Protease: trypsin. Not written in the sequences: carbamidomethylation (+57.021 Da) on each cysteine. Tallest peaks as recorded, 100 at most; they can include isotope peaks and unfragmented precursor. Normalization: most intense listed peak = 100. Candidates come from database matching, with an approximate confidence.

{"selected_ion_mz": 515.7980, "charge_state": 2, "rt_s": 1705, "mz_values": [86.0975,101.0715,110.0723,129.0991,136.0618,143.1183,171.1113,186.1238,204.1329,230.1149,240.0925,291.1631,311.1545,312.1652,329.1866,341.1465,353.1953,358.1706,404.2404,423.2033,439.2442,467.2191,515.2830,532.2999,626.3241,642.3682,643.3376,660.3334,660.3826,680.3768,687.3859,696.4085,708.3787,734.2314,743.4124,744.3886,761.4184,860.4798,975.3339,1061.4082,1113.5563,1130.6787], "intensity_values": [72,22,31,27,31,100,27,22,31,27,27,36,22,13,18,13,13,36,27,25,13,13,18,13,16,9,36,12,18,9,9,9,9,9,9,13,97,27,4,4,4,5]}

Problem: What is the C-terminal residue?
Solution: Lysine (K).

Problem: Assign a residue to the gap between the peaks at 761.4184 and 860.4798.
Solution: Observed difference: 99.0614. Matching residue: valine (V). Residue mass: 99.0684.

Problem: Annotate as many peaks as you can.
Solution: 86.10 immonium L/I, 101.07 immonium Q, 129.10 y1-H2O, 143.12 a2, 171.11 b2, 186.12 y2-H2O, 204.13 y2, 230.11 int TQ, 291.16 y3, 358.17 int TQQ, 404.24 y4, 532.30 y5, 642.37 y6-H2O, 643.34 y6-NH3, 660.38 y6, 743.41 y7-H2O, 744.39 y7-NH3, 761.42 y7, 860.48 y8

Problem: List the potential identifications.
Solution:
1. GLVTQQLSGK (prob. 99%)